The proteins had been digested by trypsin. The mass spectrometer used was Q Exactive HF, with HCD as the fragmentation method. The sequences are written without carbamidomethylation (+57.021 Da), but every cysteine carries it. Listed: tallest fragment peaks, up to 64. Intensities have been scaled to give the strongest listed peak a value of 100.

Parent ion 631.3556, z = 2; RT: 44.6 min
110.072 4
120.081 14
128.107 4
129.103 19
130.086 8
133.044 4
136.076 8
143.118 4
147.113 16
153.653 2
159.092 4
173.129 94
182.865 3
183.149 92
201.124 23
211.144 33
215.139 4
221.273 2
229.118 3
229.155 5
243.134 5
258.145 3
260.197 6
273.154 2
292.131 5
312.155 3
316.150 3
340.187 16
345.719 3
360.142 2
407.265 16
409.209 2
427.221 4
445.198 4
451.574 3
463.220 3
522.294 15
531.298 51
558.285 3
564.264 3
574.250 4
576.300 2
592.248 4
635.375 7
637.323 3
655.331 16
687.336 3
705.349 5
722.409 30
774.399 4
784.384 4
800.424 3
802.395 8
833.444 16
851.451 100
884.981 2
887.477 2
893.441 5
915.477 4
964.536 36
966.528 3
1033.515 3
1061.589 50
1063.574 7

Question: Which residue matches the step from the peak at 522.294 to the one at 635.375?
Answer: The interval measures 113.081 and matches leucine or isoleucine (L/I), residue mass 113.084.

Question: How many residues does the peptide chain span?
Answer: The peptide is 11 residues long.

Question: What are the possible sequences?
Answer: TVPIESLDFLK
Match probability: 0.99

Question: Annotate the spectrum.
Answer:
mz,ion
120.08,immonium F
129.10,y1-18
130.09,y1-17
147.11,y1
173.13,a2
183.15,int(PI-28)
201.12,b2
211.14,int(PI)
215.14,int(IE-28)
229.12,int(LD)
243.13,int(IE)
260.20,y2
316.15,int(SLD)
340.19,int(PIE)
407.27,y3
427.22,int(PIES)
463.22,int(SLDF)
522.29,y4
531.30,y9^2
635.38,y5
655.33,int(PIESLD)
722.41,y6
833.44,y7-18
851.45,y7
964.54,y8
1061.59,y9

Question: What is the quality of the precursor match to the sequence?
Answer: With a calculated m/z of 631.3556, the error comes to +0.1 ppm.

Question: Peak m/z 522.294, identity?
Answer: mz=522.294; ion=y4; description=the last 4 residues (DFLK), charge 1+

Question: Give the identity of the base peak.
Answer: It is y7 at m/z 851.451: the last 7 residues (ESLDFLK), charge 1+.

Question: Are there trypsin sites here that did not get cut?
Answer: It has none.